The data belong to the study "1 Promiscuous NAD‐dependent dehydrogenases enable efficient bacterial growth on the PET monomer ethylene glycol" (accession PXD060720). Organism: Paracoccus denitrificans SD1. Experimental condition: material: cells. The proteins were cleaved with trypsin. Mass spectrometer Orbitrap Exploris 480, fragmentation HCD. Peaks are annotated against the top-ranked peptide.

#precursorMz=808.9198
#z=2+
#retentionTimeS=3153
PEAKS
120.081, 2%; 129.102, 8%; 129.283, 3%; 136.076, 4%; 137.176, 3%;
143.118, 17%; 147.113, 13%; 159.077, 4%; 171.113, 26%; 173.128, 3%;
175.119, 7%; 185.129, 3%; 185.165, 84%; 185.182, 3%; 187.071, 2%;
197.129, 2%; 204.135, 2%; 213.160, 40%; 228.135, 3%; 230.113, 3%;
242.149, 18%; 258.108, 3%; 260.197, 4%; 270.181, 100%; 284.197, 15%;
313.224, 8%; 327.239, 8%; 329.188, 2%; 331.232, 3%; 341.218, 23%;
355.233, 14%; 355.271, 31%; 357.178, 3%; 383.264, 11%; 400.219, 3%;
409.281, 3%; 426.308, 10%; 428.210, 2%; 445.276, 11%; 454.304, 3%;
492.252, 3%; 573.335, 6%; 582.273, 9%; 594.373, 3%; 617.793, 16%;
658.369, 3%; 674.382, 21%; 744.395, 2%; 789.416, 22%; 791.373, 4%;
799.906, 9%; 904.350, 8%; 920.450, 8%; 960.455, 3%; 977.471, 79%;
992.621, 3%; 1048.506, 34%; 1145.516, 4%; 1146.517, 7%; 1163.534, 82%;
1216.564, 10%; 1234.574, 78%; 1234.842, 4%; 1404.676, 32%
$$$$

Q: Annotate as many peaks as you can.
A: y1 +K 147.113, y2 +I 260.197, y3 +A 331.232, y4 +N 445.276, y5 +Q 573.335, y6 +T 674.382, y7 +D 789.416, y8 +M 920.450, y9 +G 977.471, y10 +A 1048.506, y11 +N(+0.98) 1163.534, y11 2+ 582.273, y12 +A 1234.574, y12 2+ 617.793, y14 +GL 1404.676, b2 +VI 213.160, b3 +G 270.181, b4 +L 383.264, b5 +A 454.304, y1-H2O 129.102, y3-H2O 313.224, y11-H2O 1145.516, y11-NH3 1146.517, y12-H2O 1216.564, a2 185.165, a4 355.271, a5 426.308, parent-H2O 2+ 799.906, int IG-CO 143.118, int AN(+0.98)-CO 159.077, int IG 171.113, int LA 185.129, int AN(+0.98) 187.071, int TQ 230.113, int GLA 242.149, int AN(+0.98)A 258.108, int IGL 284.197, int IGLA 355.233, int GLAN(+0.98) 357.178

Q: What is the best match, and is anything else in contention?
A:
* VIGLAN(+0.98)AGMDTQNAIK - 99%

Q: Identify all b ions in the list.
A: b2, b3, b4 and b5.

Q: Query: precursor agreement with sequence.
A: Theoretical m/z = 808.9193, thus error = +0.7 ppm.

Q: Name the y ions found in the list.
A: y1, y2, y3, y4, y5, y6, y7, y8, y9, y10, y11, y12 and y14.

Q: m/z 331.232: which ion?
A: The ion at m/z 331.232 is y3, corresponding to the last 3 residues (AIK), charge 1+.